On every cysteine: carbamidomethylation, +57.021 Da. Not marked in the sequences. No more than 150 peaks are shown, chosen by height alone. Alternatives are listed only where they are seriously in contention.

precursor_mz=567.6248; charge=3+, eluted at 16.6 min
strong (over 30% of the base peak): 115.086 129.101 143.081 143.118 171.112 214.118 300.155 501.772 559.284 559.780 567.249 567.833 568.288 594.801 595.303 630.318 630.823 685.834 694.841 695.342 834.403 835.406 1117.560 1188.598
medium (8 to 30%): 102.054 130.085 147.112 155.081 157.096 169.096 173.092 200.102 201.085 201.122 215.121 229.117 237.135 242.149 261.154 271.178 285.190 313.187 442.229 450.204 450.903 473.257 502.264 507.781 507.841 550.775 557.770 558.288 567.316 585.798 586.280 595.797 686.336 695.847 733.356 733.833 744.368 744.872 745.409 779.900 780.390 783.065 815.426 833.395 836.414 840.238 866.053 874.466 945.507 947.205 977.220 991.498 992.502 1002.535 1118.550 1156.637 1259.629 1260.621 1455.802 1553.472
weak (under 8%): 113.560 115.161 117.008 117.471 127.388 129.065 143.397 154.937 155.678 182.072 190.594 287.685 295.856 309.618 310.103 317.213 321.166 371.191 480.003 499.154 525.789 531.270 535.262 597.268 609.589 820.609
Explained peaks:
102.054: immonium E
115.086: a2
129.065: int(GA)
129.101: y1-H2O
130.085: y1-NH3
143.081: b2
143.118: int(AV-CO)
147.112: y1
171.112: int(AV)
173.092: int(EA-CO)
201.085: int(EA)
201.122: int(VE-CO)
214.118: b3
215.121: b3 isotope
229.117: int(VE)
242.149: int(AAV)
261.154: y2
285.190: a4
300.155: int(AVE)
313.187: b4
371.191: int(AAVE)
442.229: b5
473.257: y8++
501.772: y9++
550.775: y10-NH3++
559.284: y10++
559.780: y10++ isotope
585.798: y11-H2O++
586.280: y11-NH3++
594.801: y11++
595.303: y11++ isotope
630.318: y12++
630.823: y12++ isotope
685.834: y13-H2O++
686.336: y13-H2O++ isotope
694.841: y13++
695.342: y13++ isotope
695.847: y13++ 2nd isotope
744.368: y14++
744.872: y14++ isotope
779.900: y15++
874.466: y7
945.507: y8
1002.535: y9
1117.560: y10
1188.598: y11
1259.629: y12
1260.621: y12 isotope
Best hit: AAAVEAAN[Deamidated]GAEQTRVNK (confidence 99%)
Formula: C69H117N23O27 | Monoisotopic mass: 1699.8489 Da | Explained intensity: 66% | Taxon: Homo sapiens

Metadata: Organism of origin: Homo sapiens. Fragmentation was carried out by HCD.